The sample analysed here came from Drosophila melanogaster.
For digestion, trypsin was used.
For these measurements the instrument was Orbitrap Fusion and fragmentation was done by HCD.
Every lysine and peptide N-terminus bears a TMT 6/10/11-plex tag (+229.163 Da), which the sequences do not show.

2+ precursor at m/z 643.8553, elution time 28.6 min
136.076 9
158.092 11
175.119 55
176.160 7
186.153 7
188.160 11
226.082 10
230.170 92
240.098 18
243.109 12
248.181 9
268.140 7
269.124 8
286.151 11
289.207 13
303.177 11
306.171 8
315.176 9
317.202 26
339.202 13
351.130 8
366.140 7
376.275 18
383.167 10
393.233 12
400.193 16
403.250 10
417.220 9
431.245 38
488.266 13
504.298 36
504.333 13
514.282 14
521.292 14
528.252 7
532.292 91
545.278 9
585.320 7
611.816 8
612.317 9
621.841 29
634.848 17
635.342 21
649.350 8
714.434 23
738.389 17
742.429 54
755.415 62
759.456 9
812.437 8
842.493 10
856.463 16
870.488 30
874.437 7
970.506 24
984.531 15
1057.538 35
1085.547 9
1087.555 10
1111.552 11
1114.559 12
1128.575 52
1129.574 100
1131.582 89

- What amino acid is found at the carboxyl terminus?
  It is arginine (R).

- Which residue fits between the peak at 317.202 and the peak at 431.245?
  Gap 114.043: asparagine (N), residue mass 114.043.

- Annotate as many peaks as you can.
  - y1, 175.12
- y2, 303.18
- y3, 417.22
- y4, 545.28
- y6, 755.42
- y7, 856.46
- y8, 970.51
- b1, 317.20
- b2, 431.25
- b3, 532.29
- b5, 742.43
- b6, 870.49
- b7, 984.53
- y1-NH3, 158.09
- y2-NH3, 286.15
- y3-NH3, 400.19
- y4-NH3, 528.25
- y6-NH3, 738.39
- b3-H2O, 514.28
- b4-NH3, 612.32
- a1, 289.21
- a2, 403.25
- a3, 504.30
- a5, 714.43
- a6, 842.49
- p-H2O 2+, 634.85
- p-NH3 2+, 635.34
- int QN, 243.11
- int PLQ, 339.20
- intact tag, 230.17

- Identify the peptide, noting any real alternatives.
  {"SNTPLQNQR": "very high, 99%"}

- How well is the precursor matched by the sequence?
  Calculation gives m/z 643.8544, hence an error of +1.5 ppm.

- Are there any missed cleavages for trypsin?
  None present.

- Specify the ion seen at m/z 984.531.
  At m/z 984.531 the ion is b7, which denotes the first 7 residues (SNTPLQN), charge 1+.

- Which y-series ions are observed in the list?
  y1, y2, y3, y4, y6, y7 and y8.